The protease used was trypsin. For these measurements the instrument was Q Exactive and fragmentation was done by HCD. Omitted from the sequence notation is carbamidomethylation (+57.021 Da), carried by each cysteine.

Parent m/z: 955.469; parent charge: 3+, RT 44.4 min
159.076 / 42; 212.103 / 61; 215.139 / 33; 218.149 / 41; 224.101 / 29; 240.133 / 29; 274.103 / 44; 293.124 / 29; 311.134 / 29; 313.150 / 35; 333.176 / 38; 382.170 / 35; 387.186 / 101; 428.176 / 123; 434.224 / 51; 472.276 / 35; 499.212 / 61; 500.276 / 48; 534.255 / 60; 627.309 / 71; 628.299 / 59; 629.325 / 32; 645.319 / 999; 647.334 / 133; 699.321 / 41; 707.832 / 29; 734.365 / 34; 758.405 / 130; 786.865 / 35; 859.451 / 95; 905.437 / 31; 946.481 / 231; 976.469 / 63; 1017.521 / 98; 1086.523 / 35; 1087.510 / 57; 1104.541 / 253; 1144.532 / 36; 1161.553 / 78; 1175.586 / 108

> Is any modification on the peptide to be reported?
None to report.

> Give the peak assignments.
y2 at 218.149, y3 at 333.176, y4 at 434.224, y6 at 645.319, y7 at 758.405, y8 at 859.451, y9 at 946.481, y10 at 1017.521, y12 at 1175.586, b2 at 215.139, b4 at 387.186, b5 at 500.276, b6 at 647.334, b7 at 734.365, b9 at 905.437, b10 at 976.469, b11 at 1104.541, b12 at 1161.553, y6-H2O at 627.309, y6-NH3 at 628.299, b6-H2O at 629.325, b11-H2O at 1086.523, b11-NH3 at 1087.510, b12-NH3 at 1144.532, a5 at 472.276, int TG at 159.076, int PN at 212.103, int TGD at 274.103, int PNT at 313.150, int PNTD at 428.176, int PNTDA at 499.212

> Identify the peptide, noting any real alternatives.
ITGDLFSGNAQGPSSASVASASTIPNTDAK (almost certain)

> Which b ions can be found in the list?
b2, b4, b5, b6, b7, b9, b10, b11 and b12.

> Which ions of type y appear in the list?
y2, y3, y4, y6, y7, y8, y9, y10 and y12.